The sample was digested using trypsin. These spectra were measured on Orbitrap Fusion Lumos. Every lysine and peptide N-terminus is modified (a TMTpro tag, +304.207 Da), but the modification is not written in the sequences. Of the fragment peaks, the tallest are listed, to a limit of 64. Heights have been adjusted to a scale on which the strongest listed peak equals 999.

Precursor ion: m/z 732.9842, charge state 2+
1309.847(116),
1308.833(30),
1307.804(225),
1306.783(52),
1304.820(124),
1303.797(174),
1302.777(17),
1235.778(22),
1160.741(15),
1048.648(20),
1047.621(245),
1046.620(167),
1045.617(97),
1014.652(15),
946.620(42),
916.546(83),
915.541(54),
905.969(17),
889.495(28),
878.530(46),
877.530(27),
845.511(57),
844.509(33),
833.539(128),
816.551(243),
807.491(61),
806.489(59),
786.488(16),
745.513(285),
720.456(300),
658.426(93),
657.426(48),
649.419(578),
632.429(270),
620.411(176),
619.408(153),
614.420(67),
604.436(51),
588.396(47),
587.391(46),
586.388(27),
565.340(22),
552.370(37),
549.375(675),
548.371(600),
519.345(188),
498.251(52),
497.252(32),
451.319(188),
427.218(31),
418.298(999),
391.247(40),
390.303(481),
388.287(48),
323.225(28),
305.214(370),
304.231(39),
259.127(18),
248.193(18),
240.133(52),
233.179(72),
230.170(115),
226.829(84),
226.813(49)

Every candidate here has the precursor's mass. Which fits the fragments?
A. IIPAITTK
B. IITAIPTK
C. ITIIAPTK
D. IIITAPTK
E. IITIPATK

ITIIAPTK, listed as C. b and y ions with a match: 4 for A, 8 for B, 12 for C, 8 for D and 8 for E.

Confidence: 0.99
Annotated peaks:
* 305.214 = tag ion
* 390.303 = a1
* 418.298 = b1
* 451.319 = y1
* 519.345 = b2
* 552.370 = y2
* 604.436 = a3
* 614.420 = b3-H2O
* 632.429 = b3
* 649.419 = y3
* 720.456 = y4
* 745.513 = b4
* 816.551 = b5
* 833.539 = y5
* 946.620 = y6
* 1014.652 = b7